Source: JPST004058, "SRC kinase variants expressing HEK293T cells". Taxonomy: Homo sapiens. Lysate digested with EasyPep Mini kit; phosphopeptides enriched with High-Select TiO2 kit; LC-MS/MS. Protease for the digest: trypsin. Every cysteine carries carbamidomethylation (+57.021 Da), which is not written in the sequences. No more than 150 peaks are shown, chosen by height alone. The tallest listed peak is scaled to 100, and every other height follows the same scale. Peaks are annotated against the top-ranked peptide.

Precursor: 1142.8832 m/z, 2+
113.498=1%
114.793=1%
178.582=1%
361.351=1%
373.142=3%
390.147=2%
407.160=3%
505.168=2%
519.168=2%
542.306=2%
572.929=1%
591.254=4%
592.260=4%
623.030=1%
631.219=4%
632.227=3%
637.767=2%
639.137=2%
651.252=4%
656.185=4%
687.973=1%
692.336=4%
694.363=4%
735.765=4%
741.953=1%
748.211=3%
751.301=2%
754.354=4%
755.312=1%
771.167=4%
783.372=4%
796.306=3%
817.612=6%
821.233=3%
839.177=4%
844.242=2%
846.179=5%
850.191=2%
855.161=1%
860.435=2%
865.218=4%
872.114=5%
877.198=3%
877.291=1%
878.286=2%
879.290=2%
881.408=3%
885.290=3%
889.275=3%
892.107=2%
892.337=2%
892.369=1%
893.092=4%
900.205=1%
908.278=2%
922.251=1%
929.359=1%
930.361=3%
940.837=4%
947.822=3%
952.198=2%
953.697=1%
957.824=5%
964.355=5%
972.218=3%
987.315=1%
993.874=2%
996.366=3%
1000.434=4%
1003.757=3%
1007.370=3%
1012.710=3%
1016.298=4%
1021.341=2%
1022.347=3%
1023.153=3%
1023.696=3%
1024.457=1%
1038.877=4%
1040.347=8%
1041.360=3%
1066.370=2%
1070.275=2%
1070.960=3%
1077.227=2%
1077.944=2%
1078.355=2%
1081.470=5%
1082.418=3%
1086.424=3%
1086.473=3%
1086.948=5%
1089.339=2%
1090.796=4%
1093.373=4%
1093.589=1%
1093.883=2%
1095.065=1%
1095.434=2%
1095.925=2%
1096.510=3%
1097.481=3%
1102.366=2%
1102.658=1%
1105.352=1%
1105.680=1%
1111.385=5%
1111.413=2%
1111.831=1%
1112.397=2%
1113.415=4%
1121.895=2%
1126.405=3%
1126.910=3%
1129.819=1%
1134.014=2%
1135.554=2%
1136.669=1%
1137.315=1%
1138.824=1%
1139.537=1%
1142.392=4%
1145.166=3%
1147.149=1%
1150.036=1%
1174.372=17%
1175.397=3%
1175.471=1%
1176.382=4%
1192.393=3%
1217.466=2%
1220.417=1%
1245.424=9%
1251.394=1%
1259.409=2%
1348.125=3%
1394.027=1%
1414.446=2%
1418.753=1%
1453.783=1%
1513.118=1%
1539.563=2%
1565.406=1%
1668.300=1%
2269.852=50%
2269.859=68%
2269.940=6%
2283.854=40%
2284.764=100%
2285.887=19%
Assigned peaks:
y(2): 390.147
y(3): 505.168
y(4): 748.211
y(8): 1174.372
y(9): 1245.424
y(15)^2: 1021.341
b(3): 373.142
b(5): 631.219
b(7): 877.291
b(8): 1040.347
b(9): 1111.385
y(14)-H2O^2: 947.822
b(8)-H2O: 1022.347
b(9)-H2O: 1093.373
parent: 2284.764
b(5) 13C: 632.227
b(9) 13C: 1112.397
Sequences that fit:
1) DQEEEMDYAPDDVY[Phospho]DY[Phospho]K: 90%
PTMs: phosphorylation on Y14 and phosphorylation on Y16
Precursor error: +1.7 ppm
Bond coverage: 9 of 16
Neutral mass: 2283.752 Da
Residues whose order the peaks leave open: D1-Q2, M6-D7, P10-V13, Y16-K17